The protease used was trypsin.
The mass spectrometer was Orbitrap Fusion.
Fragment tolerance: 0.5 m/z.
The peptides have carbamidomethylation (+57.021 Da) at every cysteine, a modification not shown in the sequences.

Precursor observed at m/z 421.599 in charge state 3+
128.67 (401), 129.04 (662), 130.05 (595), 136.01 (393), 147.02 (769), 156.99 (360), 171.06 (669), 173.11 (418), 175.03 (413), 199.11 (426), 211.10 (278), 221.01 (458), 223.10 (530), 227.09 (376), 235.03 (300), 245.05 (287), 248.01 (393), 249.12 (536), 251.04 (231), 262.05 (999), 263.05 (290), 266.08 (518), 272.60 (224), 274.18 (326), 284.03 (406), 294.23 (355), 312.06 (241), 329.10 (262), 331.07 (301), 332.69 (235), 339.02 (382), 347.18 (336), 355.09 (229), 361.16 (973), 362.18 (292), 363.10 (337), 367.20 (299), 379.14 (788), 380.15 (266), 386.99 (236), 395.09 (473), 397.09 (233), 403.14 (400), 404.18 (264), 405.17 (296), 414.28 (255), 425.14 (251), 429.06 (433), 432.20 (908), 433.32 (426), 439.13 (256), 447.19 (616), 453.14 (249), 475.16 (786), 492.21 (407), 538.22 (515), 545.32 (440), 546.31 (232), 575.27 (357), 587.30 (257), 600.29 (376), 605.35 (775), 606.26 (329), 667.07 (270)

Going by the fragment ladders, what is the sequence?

A precursor at m/z 421.599 with charge 3+ means a neutral mass of 1261.775 Da.

y ladder, read from the C-terminal end, beginning with water plus a proton (19.018):
y1 147.02: +128.00 = K/Q
y2 262.05: +115.03 = D
y3 361.16: +99.11 = V
y4 432.20: +71.04 = A
y5 545.32: +113.12 = L/I
Beyond the last y ion, up to the whole peptide (MH+): 717.46 = a gap, not read here

The b-ion series, read from the N-terminus, with a start of 1.007 (one proton):
b2 266.08: +265.07 = a gap consistent with H + K/Q
b3 379.14: +113.06 = L/I
b4 492.21: +113.07 = L/I
b5 605.35: +113.14 = L/I

Across the two ladders, b 605.35 to the complement of y 545.32: 113.12 = L/I

What the steps support is [265.07]LLLLLAVD(K/Q); they leave the rest open. L is written for L/I.

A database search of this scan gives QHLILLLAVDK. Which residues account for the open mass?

265.07 Da is QH, whose residues add up to 265.117.
Its calculated mass is 1261.776 Da, and the precursor gives 1261.775.

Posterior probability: 0.99
Fragment ions: y1-H2O at 129.04 | y1 at 147.02 | y2-NH3 at 245.05 | y2 at 262.05 | b2 at 266.08 | y3 at 361.16 | b3 at 379.14 | b3 isotope at 380.15 | y4 at 432.20 | b4 at 492.21 | y5 at 545.32 | b5-H2O at 587.30 | b5 at 605.35 | b5 isotope at 606.26